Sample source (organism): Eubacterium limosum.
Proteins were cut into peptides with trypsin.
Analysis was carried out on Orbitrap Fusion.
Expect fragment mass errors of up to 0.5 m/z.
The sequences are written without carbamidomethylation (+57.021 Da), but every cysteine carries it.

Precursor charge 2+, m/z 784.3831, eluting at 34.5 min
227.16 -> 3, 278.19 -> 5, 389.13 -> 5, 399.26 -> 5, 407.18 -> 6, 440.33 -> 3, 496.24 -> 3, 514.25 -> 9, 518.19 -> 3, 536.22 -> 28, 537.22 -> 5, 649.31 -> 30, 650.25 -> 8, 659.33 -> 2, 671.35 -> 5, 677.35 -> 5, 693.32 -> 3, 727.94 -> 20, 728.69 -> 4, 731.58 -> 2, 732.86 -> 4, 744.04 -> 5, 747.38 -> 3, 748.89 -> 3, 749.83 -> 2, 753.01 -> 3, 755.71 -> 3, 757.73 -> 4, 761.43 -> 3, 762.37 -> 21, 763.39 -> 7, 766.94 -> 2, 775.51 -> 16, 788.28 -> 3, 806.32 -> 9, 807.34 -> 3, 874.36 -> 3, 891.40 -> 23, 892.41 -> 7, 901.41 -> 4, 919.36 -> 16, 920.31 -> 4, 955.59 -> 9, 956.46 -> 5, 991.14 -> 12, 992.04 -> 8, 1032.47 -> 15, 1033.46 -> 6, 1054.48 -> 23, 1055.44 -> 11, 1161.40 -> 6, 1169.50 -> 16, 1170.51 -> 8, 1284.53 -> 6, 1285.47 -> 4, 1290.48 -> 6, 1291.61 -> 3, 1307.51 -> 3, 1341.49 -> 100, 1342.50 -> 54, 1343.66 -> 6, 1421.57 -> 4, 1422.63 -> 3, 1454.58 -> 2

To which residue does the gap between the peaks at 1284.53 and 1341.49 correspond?
The distance between the peaks is 56.96, which fits the residue mass of glycine (G), 57.02.

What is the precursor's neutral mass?
The expression (m/z − 1.00728) × 2 evaluates to 1566.752 Da.

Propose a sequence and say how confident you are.
  LLGDDYEIIEEMK: 99%

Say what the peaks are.
278.19  y2
407.18  y3
536.22  y4
649.31  y5
762.37  y6
891.40  y7
1054.48  y8
1169.50  y9
1284.53  y10
1341.49  y11
671.35  y11 2+
1454.58  y12
727.94  y12 2+
227.16  b2
399.26  b4
514.25  b5
677.35  b6
806.32  b7
919.36  b8
1032.47  b9
1161.40  b10
1290.48  b11
1421.57  b12
389.13  y3-H2O
518.19  y4-H2O
874.36  y7-NH3
496.24  b5-H2O
659.33  b6-H2O
788.28  b7-H2O
901.41  b8-H2O
775.51  precursor-H2O 2+
537.22  y4 iso1
650.25  y5 iso1
763.39  y6 iso1
807.34  b7 iso1
892.41  y7 iso1
920.31  b8 iso1
1033.46  b9 iso1
1055.44  y8 iso1
1170.51  y9 iso1
1285.47  y10 iso1
1291.61  b11 iso1
1342.50  y11 iso1
1422.63  b12 iso1

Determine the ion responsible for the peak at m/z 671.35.
m/z 671.35 is labelled y11 2+, which refers to the last 11 residues (GDDYEIIEEMK), charge 2+.

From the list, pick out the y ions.
y2, y3, y4, y5, y6, y7, y8, y9, y10, y11 and y12.

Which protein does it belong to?
Isoleucine--tRNA ligase (ileS, A0AAC9W1N0), residues 264 to 276.

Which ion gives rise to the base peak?
At m/z 1341.49 the ion is y11, which denotes the last 11 residues (GDDYEIIEEMK), charge 1+.